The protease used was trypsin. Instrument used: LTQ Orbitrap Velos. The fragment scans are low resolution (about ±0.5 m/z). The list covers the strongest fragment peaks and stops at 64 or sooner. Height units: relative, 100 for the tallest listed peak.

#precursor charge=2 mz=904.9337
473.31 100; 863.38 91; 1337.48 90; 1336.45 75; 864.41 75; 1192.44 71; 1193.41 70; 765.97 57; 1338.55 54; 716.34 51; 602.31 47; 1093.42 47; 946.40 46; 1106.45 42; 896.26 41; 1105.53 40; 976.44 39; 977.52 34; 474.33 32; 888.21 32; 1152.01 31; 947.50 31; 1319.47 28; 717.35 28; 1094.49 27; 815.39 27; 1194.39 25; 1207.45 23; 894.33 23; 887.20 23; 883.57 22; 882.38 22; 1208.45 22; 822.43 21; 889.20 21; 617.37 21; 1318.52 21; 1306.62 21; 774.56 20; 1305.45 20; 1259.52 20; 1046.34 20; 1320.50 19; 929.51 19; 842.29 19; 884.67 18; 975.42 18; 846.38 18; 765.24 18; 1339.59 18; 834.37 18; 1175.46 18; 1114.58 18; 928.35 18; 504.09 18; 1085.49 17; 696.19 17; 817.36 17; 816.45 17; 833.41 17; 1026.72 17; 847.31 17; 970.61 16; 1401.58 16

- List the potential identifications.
  1. LC(+45.99)QLLSEIFNEPDNK | 0.99

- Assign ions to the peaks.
  - y4, 473.31
- y5, 602.31
- y6, 716.34
- y7, 863.38
- y8, 976.44
- y9, 1105.53
- y10, 1192.44
- y11, 1305.45
- b4, 504.09
- b5, 617.37
- b7, 833.41
- b8, 946.40
- b9, 1093.42
- b10, 1207.45
- b11, 1336.45
- y7-NH3, 846.38
- y10-NH3, 1175.46
- y12-NH3, 1401.58
- b7-H2O, 815.39
- b8-H2O, 928.35
- b8-NH3, 929.51
- b11-H2O, 1318.52
- prec-H2O 2+, 896.26
- y4 isotope, 474.33
- y6 isotope, 717.35
- b7-H2O isotope, 816.45
- b8 isotope, 947.50
- b9 isotope, 1094.49
- b10 isotope, 1208.45

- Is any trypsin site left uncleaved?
  There are none.